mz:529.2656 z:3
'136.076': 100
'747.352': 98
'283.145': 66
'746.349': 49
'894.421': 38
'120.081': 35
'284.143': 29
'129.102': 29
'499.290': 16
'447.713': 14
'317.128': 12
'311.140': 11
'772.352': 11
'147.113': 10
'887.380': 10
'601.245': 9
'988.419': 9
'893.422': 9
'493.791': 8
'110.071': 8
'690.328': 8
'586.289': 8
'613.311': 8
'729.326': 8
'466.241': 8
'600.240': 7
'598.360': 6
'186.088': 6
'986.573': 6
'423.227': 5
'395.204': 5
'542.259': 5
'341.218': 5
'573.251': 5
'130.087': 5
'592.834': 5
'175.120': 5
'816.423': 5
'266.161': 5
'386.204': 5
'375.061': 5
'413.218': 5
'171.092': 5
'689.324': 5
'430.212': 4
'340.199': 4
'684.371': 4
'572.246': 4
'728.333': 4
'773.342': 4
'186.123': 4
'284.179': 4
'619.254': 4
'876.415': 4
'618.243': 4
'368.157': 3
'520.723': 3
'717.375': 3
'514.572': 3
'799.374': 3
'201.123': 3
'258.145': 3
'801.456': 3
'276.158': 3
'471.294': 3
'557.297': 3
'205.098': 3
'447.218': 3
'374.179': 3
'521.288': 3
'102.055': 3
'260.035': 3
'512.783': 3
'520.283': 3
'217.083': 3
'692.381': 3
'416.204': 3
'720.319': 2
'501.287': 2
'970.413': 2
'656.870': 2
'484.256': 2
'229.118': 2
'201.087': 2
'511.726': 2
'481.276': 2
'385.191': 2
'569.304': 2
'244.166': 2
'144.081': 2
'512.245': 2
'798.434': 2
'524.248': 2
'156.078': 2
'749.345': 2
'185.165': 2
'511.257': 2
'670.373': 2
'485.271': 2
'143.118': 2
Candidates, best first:
1) GKAEIVTDGEYFEK (almost certain, 99%)
Modifications: none
Monoisotopic mass: 1584.7672 Da
Precursor error: +4.9 ppm
Explained intensity: 31%
Bonds covered: 10 of 13
Protein: Pyridoxamine 5'-phosphate oxidase N-terminal domain-containing protein (MMP0624, Q6LZK3)
Residues: 78-91
Organism: Methanococcus maripaludis
Observed mass: 1584.775 Da
Stretches of unproven order: G1-K2, A3-E4, G9-E10
Assigned peaks:
136.076	imm Y
120.081	b3-H2O++
129.102	y1-H2O
499.290	b5
772.352	y6
147.113	y1
887.380	y7
988.419	y8
586.289	y4
598.360	b6
423.227	y3
130.087	y1-NH3
386.204	b4
186.123	b2
258.145	y2-H2O
276.158	y2
471.294	a5
102.055	imm E
970.413	y8-H2O
481.276	b5-H2O
Likely also present: YFGFEEHK, 2+, precursor 528.74. Ions: b2 311.140, y3 413.218, y4 542.259, y5 689.324, y6 746.349, y7 893.422

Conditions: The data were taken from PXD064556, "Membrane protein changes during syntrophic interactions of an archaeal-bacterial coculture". The study's record names Nitratidesulfovibrio vulgaris str. Hildenborough and Methanococcus maripaludis S2. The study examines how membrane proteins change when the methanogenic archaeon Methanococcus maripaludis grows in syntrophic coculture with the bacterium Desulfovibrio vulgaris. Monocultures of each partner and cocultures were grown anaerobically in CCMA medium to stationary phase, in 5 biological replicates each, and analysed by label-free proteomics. The sample: treatment: monoculture; material: whole cells; medium: CCMA medium, anaerobic, 37 °C; time: stationary phase. Digestion was done with trypsin. Instrument = Orbitrap Exploris 480; fragmentation = HCD.